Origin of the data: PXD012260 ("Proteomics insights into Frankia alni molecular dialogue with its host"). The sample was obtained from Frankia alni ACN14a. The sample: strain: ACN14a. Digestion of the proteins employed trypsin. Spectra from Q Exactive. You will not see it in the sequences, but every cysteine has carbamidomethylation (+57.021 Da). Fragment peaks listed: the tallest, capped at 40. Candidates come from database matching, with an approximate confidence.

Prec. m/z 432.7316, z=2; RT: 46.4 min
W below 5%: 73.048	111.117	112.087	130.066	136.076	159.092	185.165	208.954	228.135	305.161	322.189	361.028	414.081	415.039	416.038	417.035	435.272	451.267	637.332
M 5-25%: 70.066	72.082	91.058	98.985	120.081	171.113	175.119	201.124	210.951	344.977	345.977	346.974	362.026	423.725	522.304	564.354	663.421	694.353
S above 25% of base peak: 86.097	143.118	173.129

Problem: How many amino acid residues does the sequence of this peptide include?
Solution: 8 residues long.

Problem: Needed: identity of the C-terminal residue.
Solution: Arginine, i.e. R.

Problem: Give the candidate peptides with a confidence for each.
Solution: GLGDSLFR
Probability correct: 99%

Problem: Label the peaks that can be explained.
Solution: 86.097: L/I immonium; 112.087: R-NH3 immonium; 120.081: F immonium; 143.118: a2; 171.113: b2; 173.129: int SL-CO; 175.119: y1; 201.124: int SL; 228.135: b3; 305.161: y2-NH3; 322.189: y2; 423.725: p-H2O²⁺; 435.272: y3; 522.304: y4; 637.332: y5; 694.353: y6

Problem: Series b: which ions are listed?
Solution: b2 and b3.

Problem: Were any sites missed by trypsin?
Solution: Zero.

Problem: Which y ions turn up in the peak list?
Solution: y1, y2, y3, y4, y5 and y6.